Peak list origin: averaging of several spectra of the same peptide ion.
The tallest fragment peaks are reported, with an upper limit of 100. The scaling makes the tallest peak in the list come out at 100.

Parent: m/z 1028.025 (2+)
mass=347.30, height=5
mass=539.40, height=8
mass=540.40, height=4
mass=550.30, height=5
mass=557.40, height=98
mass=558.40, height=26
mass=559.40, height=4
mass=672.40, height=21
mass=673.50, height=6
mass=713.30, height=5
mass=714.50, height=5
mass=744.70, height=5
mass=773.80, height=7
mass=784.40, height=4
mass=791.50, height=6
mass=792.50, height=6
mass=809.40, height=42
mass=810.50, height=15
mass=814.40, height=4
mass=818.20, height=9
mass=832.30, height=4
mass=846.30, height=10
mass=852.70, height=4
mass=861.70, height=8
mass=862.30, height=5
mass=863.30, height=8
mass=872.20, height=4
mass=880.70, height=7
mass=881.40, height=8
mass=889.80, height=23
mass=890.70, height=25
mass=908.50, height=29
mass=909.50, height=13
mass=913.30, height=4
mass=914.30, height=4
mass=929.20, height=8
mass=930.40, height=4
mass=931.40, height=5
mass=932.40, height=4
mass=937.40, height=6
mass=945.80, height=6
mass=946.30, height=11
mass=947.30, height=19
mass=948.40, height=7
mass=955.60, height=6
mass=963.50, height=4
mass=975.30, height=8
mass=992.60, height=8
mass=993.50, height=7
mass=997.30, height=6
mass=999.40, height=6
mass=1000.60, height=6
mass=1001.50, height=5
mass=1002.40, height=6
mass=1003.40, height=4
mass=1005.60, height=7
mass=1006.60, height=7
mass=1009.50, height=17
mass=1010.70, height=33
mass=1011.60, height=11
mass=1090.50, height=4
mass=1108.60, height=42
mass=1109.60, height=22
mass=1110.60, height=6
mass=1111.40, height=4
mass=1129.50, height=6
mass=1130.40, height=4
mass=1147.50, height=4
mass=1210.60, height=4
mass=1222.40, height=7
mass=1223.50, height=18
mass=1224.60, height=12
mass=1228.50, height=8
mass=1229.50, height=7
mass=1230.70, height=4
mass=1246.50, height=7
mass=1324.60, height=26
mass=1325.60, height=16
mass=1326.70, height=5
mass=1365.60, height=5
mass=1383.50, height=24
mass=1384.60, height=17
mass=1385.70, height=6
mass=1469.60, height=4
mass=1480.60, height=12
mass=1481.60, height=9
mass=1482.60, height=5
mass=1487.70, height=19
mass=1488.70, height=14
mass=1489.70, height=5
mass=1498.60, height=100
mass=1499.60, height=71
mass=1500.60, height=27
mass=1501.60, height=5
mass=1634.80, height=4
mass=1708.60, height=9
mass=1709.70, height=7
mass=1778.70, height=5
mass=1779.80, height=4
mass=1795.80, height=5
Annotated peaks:
m/z 347.30: y3
m/z 557.40: y5
m/z 672.40: y6
m/z 809.40: y7
m/z 908.50: y8
m/z 1108.60: y10
m/z 1223.50: y11
m/z 1324.60: y12
m/z 1487.70: y13
m/z 1634.80: y14
m/z 818.20: y14++
m/z 889.80: y16++
m/z 832.30: b7
m/z 947.30: b8
m/z 1147.50: b10
m/z 1246.50: b11
m/z 1383.50: b12
m/z 1498.60: b13
m/z 1795.80: b16
m/z 1090.50: y10-H2O
m/z 1469.60: y13-H2O
m/z 550.30: b5-H2O
m/z 713.30: b6-H2O
m/z 814.40: b7-H2O
m/z 929.20: b8-H2O
m/z 1129.50: b10-H2O
m/z 1228.50: b11-H2O
m/z 1365.60: b12-H2O
m/z 1480.60: b13-H2O
m/z 558.40: y5 M+1
m/z 673.50: y6 M+1
m/z 810.50: y7 M+1
m/z 909.50: y8 M+1
m/z 948.40: b8 M+1
m/z 1109.60: y10 M+1
m/z 1130.40: b10-H2O M+1
m/z 1224.60: y11 M+1
m/z 1229.50: b11-H2O M+1
m/z 1325.60: y12 M+1
m/z 1384.60: b12 M+1
m/z 1481.60: b13-H2O M+1
m/z 1488.70: y13 M+1
m/z 1499.60: b13 M+1
Peptide candidates:
* YLGSFYTDSLVHDPLSLK [99%]
Mods: none; Chemical formula: C96H143N21O29; Theoretical neutral mass: 2054.0361 Da; Share of listed intensity explained: 66%; Backbone bonds with an ion: 12 of 17; Source protein: 2-amino-3-carboxymuconate-6-semialdehyde decarboxylase (Acmsd, Q8R5M5); Residues the ladder does not order: Y1-L2, G3-S4, S9-L10, P14-L15, L17-K18

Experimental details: The sample is from Rattus norvegicus. Acquired with CID fragmentation. Expect fragment mass errors of up to 0.5 m/z.